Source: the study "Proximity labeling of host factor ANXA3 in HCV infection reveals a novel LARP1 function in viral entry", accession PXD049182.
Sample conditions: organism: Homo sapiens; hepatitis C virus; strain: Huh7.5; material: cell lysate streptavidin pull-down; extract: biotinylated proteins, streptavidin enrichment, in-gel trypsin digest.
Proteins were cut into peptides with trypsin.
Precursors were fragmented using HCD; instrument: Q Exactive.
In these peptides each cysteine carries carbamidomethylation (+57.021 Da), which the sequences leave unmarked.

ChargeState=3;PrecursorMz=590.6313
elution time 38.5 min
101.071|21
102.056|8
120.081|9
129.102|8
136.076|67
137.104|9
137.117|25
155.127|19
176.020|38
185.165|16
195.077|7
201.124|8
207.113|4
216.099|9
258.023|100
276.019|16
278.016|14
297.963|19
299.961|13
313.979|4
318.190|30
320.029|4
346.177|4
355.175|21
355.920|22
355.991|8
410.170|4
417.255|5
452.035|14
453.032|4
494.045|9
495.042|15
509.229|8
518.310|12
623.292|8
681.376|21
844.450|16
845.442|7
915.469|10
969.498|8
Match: QM(+15.99)K(+8.01)DISQAYYTVYK(+8.01) (confidence 90%)
Mods: oxidation on M2, a heavy SILAC label on K3 and a heavy SILAC label on K14 | Calculated mass: 1768.8677 Da | Error: +2.5 ppm | Cleavages seen: 6 of 13 | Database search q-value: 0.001 | Observed mass: 1768.872 Da | Order taken from the database: Q1-Q7, A8-Y9
Annotated peaks: 101.071 = a1, 136.076 = Y immonium, 137.117 = y1-H2O, 155.127 = y1, 318.190 = y2, 355.175 = b6-H2O++, 417.255 = y3, 509.229 = b4-H2O, 518.310 = y4, 623.292 = b5-NH3, 681.376 = y5, 915.469 = y7